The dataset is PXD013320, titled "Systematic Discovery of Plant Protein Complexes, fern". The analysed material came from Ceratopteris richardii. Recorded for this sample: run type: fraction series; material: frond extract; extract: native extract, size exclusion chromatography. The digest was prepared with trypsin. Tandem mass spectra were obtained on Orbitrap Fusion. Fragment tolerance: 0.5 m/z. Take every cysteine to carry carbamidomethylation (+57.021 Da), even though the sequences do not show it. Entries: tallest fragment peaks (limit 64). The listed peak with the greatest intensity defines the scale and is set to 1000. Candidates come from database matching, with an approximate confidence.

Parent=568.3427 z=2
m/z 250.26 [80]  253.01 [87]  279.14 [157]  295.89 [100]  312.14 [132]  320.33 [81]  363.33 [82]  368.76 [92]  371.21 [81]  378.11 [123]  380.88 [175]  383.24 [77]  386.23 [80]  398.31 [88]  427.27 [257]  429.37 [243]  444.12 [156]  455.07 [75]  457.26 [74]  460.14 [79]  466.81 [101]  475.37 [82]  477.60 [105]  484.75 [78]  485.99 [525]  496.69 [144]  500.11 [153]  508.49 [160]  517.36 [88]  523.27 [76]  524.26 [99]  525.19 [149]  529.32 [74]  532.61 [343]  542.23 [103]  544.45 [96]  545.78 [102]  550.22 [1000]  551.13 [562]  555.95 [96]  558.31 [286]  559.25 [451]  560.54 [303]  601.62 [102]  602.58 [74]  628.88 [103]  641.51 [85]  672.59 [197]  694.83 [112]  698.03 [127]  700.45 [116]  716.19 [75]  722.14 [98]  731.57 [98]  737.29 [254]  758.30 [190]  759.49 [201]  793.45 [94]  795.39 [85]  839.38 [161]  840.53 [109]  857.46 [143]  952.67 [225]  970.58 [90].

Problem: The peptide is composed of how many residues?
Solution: Its length is 10 residues.

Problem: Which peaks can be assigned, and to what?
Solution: 279.14 = y2 +LF, 378.11 = y3 +V, 737.29 = y6 +PYV, 758.30 = b7, 857.46 = b8 +V, 970.58 = b9 +L, 839.38 = b8-H2O, 371.21 = a4, 559.25 = precursor-H2O++, 840.53 = b8-H2O iso1

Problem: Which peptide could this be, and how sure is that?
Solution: VVSIPYVVLF
Confidence: 0.99

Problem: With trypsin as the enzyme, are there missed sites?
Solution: No missed sites.

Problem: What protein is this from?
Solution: Protein disulfide-isomerase (KP509_04G023900, A0A8T2UR69), residues 242 to 251 (shared; other genes: 1).

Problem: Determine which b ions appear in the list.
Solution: b7, b8 and b9.